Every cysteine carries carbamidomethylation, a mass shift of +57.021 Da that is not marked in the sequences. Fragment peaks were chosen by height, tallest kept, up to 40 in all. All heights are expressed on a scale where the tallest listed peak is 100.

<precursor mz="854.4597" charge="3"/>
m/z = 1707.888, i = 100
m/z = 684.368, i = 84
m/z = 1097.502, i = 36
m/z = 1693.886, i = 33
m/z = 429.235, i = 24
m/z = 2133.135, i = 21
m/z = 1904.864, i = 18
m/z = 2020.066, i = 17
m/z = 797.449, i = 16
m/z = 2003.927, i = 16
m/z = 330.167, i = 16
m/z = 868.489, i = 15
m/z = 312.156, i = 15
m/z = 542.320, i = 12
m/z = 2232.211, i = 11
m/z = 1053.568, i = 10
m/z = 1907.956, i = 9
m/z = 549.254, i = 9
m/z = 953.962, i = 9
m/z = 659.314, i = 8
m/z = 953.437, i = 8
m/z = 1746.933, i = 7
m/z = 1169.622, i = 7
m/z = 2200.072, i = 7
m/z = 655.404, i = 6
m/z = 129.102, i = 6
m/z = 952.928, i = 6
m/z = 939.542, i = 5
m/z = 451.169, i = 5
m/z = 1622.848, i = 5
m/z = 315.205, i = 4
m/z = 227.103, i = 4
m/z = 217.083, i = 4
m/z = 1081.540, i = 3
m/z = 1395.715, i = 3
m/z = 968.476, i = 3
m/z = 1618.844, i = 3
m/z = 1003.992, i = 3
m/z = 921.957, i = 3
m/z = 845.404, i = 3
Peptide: DTIVLLCKPEPELNAAIPSANPAK (confidence 0.99)
Mods: only the fixed ones
Molecular formula: C113H189N29O36S
Mass error: +0.1 ppm
Explained intensity: 56%
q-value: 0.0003
Organism: Homo sapiens
Assigned peaks: y7+ at 684.37, b15+ at 1693.89, b4+ at 429.24, b20+ at 2133.14, y19+ at 2020.07, y8+ at 797.45, b3+ at 330.17, y9+ at 868.49, b3-H2O+ at 312.16, b5+ at 542.32, y21+ at 2232.21, y11+ at 1053.57, y17+ at 1746.93, b10+ at 1169.62, b6+ at 655.40, y1-H2O+ at 129.10, b14+ at 1622.85, y3+ at 315.21, PE internal at 227.10, b2+ at 217.08, b12+ at 1395.72, y16+ at 1618.84

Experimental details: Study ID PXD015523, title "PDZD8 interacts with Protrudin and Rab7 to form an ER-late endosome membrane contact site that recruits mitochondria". Species: Homo sapiens. Conditions of this sample: strain: HCT116; material: cells; treatment: DSP crosslinking; extract: immunoprecipitation, on-bead tryptic digest. For digestion, trypsin was used. Data acquired on Q Exactive Plus. Multiply charged fragments may be listed at their singly charged m/z, since the data were charge-deconvoluted.